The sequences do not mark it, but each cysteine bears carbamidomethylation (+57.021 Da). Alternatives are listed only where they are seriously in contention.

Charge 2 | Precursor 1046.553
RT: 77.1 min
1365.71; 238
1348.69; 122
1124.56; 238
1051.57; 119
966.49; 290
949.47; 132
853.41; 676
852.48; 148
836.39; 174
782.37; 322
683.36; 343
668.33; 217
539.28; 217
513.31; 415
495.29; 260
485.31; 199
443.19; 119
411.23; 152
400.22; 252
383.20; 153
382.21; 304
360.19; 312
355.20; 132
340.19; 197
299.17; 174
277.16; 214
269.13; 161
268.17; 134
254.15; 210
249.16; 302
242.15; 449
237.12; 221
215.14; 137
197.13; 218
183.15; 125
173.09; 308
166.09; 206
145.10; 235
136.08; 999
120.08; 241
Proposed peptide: LQGTLPIEAQENALYLTAF (0.99)
Modifications: none
Formula: C96H150N22O30
Calculated mass: 2091.0888 Da
Share of listed intensity explained: 68%
Bond coverage: 9 of 18
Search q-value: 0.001
Measured neutral mass: 2091.091 Da
Termini: one end was not made by the enzyme
Assigned peaks: 166.09: y1; 237.12: y2; 242.15: b2; 299.17: b3; 400.22: b4; 513.31: b5; 852.48: b8; 1051.57: b10; 1365.71: b13; 382.21: b4-H2O; 383.20: b4-NH3; 495.29: b5-H2O; 1348.69: b13-NH3; 485.31: a5; 145.10: internal TA-CO; 173.09: internal TA; 197.13: internal TL-H2O; 215.14: internal TL; 249.16: internal LY-CO; 277.16: internal LY; 340.19: internal PIE; 411.23: internal PIEA; 443.19: internal AQEN; 539.28: internal PIEAQ; 668.33: internal PIEAQE; 120.08: imm(F); 136.08: imm(Y)

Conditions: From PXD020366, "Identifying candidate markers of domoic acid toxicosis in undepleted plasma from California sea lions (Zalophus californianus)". The sample material stems from Zalophus californianus. Recorded for this sample: material: plasma, undepleted. Protein digestion was performed with trypsin. Instrument | Orbitrap Fusion Lumos.